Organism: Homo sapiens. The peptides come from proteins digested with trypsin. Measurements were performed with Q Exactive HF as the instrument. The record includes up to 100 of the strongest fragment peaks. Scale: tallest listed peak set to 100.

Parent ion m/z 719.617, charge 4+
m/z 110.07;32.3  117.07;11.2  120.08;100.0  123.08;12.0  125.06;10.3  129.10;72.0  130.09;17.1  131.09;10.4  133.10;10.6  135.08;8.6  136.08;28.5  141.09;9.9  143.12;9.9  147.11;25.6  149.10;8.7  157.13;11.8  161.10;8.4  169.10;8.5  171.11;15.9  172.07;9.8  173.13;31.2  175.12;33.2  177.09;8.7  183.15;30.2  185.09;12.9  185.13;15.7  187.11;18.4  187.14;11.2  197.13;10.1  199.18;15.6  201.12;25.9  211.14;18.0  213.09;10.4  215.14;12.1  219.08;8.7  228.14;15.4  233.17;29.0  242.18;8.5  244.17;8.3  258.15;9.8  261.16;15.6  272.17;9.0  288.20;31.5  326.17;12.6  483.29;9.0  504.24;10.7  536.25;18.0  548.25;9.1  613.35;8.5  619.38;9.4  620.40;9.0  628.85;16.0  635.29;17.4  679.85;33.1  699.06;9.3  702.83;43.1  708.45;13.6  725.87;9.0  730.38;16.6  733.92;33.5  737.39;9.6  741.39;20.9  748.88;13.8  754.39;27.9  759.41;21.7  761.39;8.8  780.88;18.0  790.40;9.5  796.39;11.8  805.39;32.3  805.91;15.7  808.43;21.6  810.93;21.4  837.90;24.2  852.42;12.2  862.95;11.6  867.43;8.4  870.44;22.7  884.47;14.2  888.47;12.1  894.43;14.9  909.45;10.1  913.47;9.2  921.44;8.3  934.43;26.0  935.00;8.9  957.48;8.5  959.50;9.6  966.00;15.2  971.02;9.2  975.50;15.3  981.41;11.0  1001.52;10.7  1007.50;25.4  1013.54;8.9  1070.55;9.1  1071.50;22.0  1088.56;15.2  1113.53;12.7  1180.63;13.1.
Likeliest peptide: LSDSTLKETLLNGVGYLHEGLSPM[Oxidation]ER 99%
Formula: C124H203N33O43S; Bond coverage: 14 of 25; From protein: U5 small nuclear ribonucleoprotein 200 kDa helicase (SNRNP200, O75643); Residues: 1604-1629
Peak labels: y1 175.12 | y4 548.25 | y5 635.29 | y7 805.39 | y8 934.43 | y9 1071.50 | y9(2+) 536.25 | y12(2+) 702.83 | y14(2+) 780.88 | y15(2+) 837.90 | y16(2+) 894.43 | y18(2+) 1001.52 | b2 201.12 | b5 504.24 | b9 975.50 | y7-CH4SO 741.39 | y8-CH4SO 870.44 | y9-CH4SO 1007.50 | y14-CH4SO(2+) 748.88 | b9-H2O 957.48 | a2 173.13 | internal GLS 258.15 | imm H 110.07 | imm Y 136.08